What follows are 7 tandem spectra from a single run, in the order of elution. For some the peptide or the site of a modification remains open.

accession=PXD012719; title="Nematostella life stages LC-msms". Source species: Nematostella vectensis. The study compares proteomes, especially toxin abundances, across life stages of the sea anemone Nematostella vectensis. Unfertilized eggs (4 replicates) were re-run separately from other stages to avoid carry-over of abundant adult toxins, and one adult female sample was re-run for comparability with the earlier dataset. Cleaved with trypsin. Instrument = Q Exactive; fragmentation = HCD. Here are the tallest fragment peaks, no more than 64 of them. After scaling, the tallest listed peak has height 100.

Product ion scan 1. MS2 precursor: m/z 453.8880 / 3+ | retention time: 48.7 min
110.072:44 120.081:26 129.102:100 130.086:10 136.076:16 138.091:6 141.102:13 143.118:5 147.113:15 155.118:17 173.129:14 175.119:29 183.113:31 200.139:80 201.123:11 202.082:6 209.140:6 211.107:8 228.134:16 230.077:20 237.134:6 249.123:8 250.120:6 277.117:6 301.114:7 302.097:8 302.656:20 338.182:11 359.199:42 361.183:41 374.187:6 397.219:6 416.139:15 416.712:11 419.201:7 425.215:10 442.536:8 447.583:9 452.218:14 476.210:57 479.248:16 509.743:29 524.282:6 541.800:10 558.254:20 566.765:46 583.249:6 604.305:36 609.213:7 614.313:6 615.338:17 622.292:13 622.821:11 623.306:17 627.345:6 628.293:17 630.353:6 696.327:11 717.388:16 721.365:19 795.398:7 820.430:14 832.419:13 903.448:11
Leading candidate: NLNDADIKDGER
How sure: 0.99
Precursor error: -0.3 ppm
Protein: Coatomer subunit beta' (NEMVEDRAFT_v1g239070, A7RL77)
Location: 329-340
Measured neutral mass: 1358.642 Da
Assignments: y1 (175.119) | a2 (200.139) | int ND-CO (202.082) | b2-NH3 (211.107) | b2 (228.134) | int ND (230.077) | int NDA (301.114) | int DAD (302.097) | y5++ (302.656) | y6++ (359.199) | y3 (361.183) | int NDAD (416.139) | y7++ (416.712) | y4 (476.210) | y9++ (509.743) | y10-NH3++ (558.254) | y10++ (566.765) | y5 (604.305) | y11++ (623.306) | y6 (717.388) | y7 (832.419) | y8 (903.448)

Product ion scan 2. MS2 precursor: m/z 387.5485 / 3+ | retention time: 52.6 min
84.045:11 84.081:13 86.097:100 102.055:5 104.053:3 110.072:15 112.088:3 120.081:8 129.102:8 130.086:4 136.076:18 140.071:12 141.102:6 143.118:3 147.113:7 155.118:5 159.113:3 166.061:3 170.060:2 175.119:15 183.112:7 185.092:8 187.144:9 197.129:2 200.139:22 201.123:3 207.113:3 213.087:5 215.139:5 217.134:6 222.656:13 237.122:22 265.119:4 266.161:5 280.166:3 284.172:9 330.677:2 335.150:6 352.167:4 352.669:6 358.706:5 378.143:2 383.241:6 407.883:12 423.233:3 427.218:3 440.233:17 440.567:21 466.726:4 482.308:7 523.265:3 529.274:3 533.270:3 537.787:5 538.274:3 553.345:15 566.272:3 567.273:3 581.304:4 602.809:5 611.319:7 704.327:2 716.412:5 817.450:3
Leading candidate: ETITYAVVHK
How sure: 0.99
Precursor error: -0.0 ppm
Protein: WD repeat-containing protein 54 beta-propeller domain-containing protein (NEMVEDRAFT_v1g166198, A7S438)
Location: 30-39
Measured neutral mass: 1159.624 Da
Assignments: imm. E-H2O (84.045) | imm. K-NH3 (84.081) | imm. L/I (86.097) | a1 (102.055) | imm. H (110.072) | y1-H2O (129.102) | y1-NH3 (130.086) | imm. Y (136.076) | y1 (147.113) | b2-H2O (213.087) | y2-H2O (266.161) | y2 (284.172) | y6++ (358.706) | y3 (383.241) | b4-H2O (427.218) | y4 (482.308) | y5 (553.345) | y6 (716.412) | y7 (817.450)

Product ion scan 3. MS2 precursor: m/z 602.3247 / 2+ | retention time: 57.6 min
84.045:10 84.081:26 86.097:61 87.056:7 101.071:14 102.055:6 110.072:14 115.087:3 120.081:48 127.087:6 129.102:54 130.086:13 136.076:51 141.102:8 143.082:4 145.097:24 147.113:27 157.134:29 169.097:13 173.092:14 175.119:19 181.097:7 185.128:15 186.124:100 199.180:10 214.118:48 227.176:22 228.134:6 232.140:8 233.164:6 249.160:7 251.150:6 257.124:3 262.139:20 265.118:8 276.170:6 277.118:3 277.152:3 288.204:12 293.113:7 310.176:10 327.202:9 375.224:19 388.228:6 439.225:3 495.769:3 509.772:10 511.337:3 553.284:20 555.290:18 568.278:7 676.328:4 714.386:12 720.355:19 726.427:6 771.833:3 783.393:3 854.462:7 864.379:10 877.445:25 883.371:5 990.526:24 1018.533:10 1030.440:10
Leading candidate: NVIYFKEYK
How sure: 0.99
Precursor error: +1.1 ppm
Protein: 3-keto-disaccharide hydrolase domain-containing protein (NEMVEDRAFT_v1g246689, A7SQ30)
Location: 372-380
Measured neutral mass: 1202.635 Da
Assignments: imm. E-H2O (84.045) | imm. K-NH3 (84.081) | imm. L/I (86.097) | a1 (87.056) | imm. E (102.055) | imm. F (120.081) | y1-H2O (129.102) | y1-NH3 (130.086) | imm. Y (136.076) | y1 (147.113) | a2 (186.124) | b2 (214.118) | int IY-CO (249.160) | int EY-CO (265.118) | int FK (276.170) | int IY (277.152) | int EY (293.113) | y2 (310.176) | b3 (327.202) | y7++ (495.769) | int YFKE (568.278) | y5 (714.386) | y6 (877.445) | y7 (990.526)

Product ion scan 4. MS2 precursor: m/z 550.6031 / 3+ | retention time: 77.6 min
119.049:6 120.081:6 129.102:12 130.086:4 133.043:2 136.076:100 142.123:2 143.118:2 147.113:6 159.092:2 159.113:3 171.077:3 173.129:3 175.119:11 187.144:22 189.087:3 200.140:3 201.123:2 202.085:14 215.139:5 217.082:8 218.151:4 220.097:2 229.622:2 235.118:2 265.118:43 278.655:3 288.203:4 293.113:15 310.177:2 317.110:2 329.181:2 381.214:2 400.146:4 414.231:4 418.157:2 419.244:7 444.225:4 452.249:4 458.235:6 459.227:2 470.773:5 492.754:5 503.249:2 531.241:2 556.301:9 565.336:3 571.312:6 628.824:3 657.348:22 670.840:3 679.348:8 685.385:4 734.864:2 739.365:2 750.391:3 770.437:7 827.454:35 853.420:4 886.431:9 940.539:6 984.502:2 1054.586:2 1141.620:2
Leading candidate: YETDSNLGITHMLR
How sure: 0.99
Precursor error: -0.3 ppm
Protein: Uncharacterized protein (NEMVEDRAFT_v1g243534, A7S8C3)
Location: 85-98
Measured neutral mass: 1648.787 Da
Assignments: imm. Y (136.076) | y1 (175.119) | int IT-CO (187.144) | int TD-CO (189.087) | int IT (215.139) | int TD (217.082) | a2 (265.118) | y4++ (278.655) | y2 (288.203) | b2 (293.113) | int DSN (317.110) | y5++ (329.181) | y7++ (414.231) | int TDSN (418.157) | y3 (419.244) | y8++ (470.773) | y4 (556.301) | y10++ (571.312) | y11++ (628.824) | y5 (657.348) | y12-NH3++ (670.840) | y12++ (679.348) | y13-H2O++ (734.864) | y6 (770.437) | y7 (827.454) | y8 (940.539) | y9 (1054.586) | y10 (1141.620)

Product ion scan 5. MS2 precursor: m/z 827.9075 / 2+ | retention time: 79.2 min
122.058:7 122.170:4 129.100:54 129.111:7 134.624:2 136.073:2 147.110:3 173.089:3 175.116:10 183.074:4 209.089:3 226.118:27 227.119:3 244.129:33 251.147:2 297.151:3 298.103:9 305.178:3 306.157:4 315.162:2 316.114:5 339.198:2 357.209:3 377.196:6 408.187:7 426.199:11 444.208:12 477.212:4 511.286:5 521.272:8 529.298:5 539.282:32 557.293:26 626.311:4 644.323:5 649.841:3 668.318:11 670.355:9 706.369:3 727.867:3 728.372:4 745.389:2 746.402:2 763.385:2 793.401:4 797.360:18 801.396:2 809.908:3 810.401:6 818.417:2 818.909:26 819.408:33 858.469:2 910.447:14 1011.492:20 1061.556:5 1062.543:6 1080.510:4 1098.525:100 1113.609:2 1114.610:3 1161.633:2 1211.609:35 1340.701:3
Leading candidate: EADKISTIEQYAMR
How sure: 0.99
Precursor error: -1.7 ppm
Protein: T-complex protein 1 subunit epsilon (NEMVEDRAFT_v1g233945, A7RGP0)
Location: 442-455
Measured neutral mass: 1653.800 Da
Assignments: imm. Y (136.073) | a2 (173.089) | y1 (175.116) | b2-H2O (183.074) | int DK (244.129) | b3-H2O (298.103) | y2 (306.157) | b3 (316.114) | y3 (377.196) | b4-H2O (426.199) | b4 (444.208) | a5 (529.298) | b5-H2O (539.282) | b5 (557.293) | b6-H2O (626.311) | b6 (644.323) | y5 (668.318) | y11++ (670.355) | y12++ (727.867) | y12++ 13C (728.372) | y13++ (763.385) | y6 (797.360) | p-H2O++ (818.909) | p-H2O++ 13C (819.408) | y7 (910.447) | y8 (1011.492) | y9-H2O (1080.510) | y9 (1098.525) | y10 (1211.609)

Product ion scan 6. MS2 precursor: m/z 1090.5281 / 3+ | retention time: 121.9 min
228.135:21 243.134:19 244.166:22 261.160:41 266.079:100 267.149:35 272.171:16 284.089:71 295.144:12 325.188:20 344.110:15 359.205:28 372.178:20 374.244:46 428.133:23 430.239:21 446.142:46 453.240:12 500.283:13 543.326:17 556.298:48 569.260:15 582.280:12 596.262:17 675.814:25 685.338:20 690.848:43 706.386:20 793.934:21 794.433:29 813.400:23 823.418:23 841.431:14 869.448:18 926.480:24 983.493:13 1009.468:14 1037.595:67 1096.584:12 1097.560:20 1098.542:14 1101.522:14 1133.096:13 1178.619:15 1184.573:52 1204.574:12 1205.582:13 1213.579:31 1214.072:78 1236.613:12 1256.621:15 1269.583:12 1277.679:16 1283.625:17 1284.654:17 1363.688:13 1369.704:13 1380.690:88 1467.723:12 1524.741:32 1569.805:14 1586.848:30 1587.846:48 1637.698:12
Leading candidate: unknown
Measured neutral mass: 3268.562 Da

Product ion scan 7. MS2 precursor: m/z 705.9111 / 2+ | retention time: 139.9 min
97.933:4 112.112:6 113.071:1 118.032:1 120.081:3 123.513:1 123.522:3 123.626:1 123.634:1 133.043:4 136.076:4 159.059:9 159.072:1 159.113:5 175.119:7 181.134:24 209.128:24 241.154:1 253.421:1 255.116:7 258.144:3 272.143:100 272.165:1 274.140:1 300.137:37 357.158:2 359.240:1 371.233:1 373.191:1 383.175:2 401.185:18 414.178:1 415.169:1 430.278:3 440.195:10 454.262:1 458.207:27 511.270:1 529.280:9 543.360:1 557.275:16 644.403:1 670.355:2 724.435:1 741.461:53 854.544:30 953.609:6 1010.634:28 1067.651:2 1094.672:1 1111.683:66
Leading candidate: no confident match
Measured neutral mass: 1409.808 Da